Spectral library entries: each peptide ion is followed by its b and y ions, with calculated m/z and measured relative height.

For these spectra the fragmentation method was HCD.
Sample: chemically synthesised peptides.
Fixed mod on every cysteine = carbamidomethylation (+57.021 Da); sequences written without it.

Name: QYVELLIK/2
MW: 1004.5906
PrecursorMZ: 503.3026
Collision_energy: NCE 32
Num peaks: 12
147.1128 100 y1
260.1969 100 y2
292.1292 14 b2
357.7416 8 y6²⁺
373.2809 48 y3
391.1976 7 b3
486.3650 56 y4
615.4076 85 y5
633.3243 4 b5
714.4760 76 y6
859.4924 3 b7
877.5393 9 y7

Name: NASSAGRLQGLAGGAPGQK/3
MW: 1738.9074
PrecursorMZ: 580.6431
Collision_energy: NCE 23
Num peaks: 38
147.1128 1 y1
186.0873 30 b2
273.1194 4 b3
307.6665 1 y7²⁺
343.1850 4 y8²⁺
360.1514 1 b4
379.2012 1 b8²⁺
399.7271 1 y9²⁺
428.2378 1 y10²⁺
429.2456 5 y4
431.1885 1 b5
443.2305 3 b9²⁺
471.7412 5 b10²⁺
492.2671 1 y11²⁺
500.2827 1 y5
528.2833 8 b11²⁺
548.8091 1 y12²⁺
557.3042 5 y6
563.8018 8 b12²⁺
592.3126 2 b13²⁺
614.3256 23 y7
620.8233 1 b14²⁺
626.8597 1 y13²⁺
644.3110 1 b7
655.3704 16 y14²⁺
685.3628 18 y8
690.8890 16 y15²⁺
734.4050 40 y16²⁺
757.3951 1 b8
777.9210 100 y17²⁺
798.4468 1 y9
813.4395 3 y18²⁺
855.4683 5 y10
885.4537 2 b9
942.4752 3 b10
983.5269 1 y11
1055.5592 1 b11
1126.5963 1 b12

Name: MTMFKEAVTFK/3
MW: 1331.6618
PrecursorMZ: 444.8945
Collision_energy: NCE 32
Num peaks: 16
147.1128 77 y1
233.0954 72 b2
294.1812 60 y2
364.1359 4 b3
395.2289 69 y3
411.7396 24 y7²⁺
485.2738 49 y8²⁺
494.2973 25 y4
550.7941 35 y9²⁺
565.3344 47 y5
601.3179 39 y10²⁺
694.3770 100 y6
768.3419 3 b6
822.4720 72 y7
969.5404 66 y8
1100.5809 2 y9

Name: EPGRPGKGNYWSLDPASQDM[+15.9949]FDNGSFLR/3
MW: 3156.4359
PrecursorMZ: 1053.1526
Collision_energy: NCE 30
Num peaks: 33
175.1190 18 y1
227.1026 4 b2
288.2030 10 y2
435.2714 8 y3
440.2252 20 b4
522.3035 4 y4
579.3250 17 y5
665.3204 9 b12²⁺
673.2957 4 y11²⁺
693.3679 37 y6
716.8117 8 y12²⁺
721.8624 10 b13²⁺
779.3759 100 b14²⁺
800.8566 95 y14²⁺
808.3948 27 y7
858.3701 14 y15²⁺
863.4208 16 b16²⁺
893.4588 4 b9
906.9368 7 b17²⁺
955.4632 26 y8
1028.4796 11 b19²⁺
1056.5221 8 b10
1102.4987 25 y9
1217.5255 29 y10
1218.5317 16 y21²⁺
1345.5841 12 y11
1359.6163 6 y24²⁺
1432.6162 23 y12
1442.7175 9 b13
1503.6533 7 y13
1557.7445 45 b14
1600.7061 53 y14
1715.7330 8 y15

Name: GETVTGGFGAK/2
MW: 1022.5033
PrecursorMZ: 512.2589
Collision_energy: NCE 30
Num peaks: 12
147.1128 30 y1
187.0713 34 b2
218.1499 3 y2
240.1343 7 y5²⁺
275.1714 6 y3
288.1190 23 b3
419.2269 6 y9²⁺
479.2613 6 y5
536.2827 38 y6
637.3304 100 y7
736.3988 29 y8
837.4465 32 y9

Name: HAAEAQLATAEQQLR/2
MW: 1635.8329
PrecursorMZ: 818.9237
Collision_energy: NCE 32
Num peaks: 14
175.1190 50 y1
209.1033 100 b2
280.1404 12 b3
409.1830 22 b4
480.2201 12 b5
608.2787 21 b6
845.4476 33 y7
916.4847 55 y8
1029.5687 52 y9
1157.6273 24 y10
1228.6644 47 y11
1357.7070 32 y12
1428.7441 79 y13
1499.7812 38 y14

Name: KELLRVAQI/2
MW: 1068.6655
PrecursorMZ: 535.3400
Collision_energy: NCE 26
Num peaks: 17
132.1019 8 y1
258.1448 8 b2
260.1605 14 y2
331.1976 4 y3
371.2289 8 b3
405.7634 5 b7²⁺
430.2660 2 y4
469.7927 68 b8²⁺
484.3130 4 b4
586.3671 12 y5
640.4141 6 b5
699.4512 23 y6
739.4825 7 b6
810.5196 24 b7
812.5353 73 y7
938.5782 9 b8
941.5778 100 y8

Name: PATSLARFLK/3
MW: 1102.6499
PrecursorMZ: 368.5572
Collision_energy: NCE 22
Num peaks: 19
147.1128 14 y1
169.0972 15 b2
260.1969 1 y2
270.1448 2 b3
349.2032 8 b7²⁺
357.1768 4 b4
374.2474 4 y6²⁺
407.2653 1 y3
417.7634 13 y7²⁺
422.7374 19 b8²⁺
468.2873 80 y8²⁺
470.2609 4 b5
479.2794 9 b9²⁺
503.8058 100 y9²⁺
563.3664 3 y4
634.4035 7 y5
747.4875 5 y6
834.5196 10 y7
844.4676 5 b8

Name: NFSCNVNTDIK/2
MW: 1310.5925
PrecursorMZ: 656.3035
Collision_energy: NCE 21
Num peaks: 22
147.1128 8 y1
260.1969 10 y2
262.1186 59 b2
349.1506 8 b3
375.2238 6 y3
476.2715 5 y4
482.2318 2 y8²⁺
509.1813 2 b4
525.7479 14 y9²⁺
590.3144 18 y5
599.2820 20 y10²⁺
623.2242 2 b5
689.3828 6 y6
722.2927 7 b6
803.4258 15 y7
836.3356 2 b7
937.3832 2 b8
963.4564 27 y8
1050.4884 100 y9
1052.4102 5 b9
1165.4943 3 b10
1197.5569 1 y10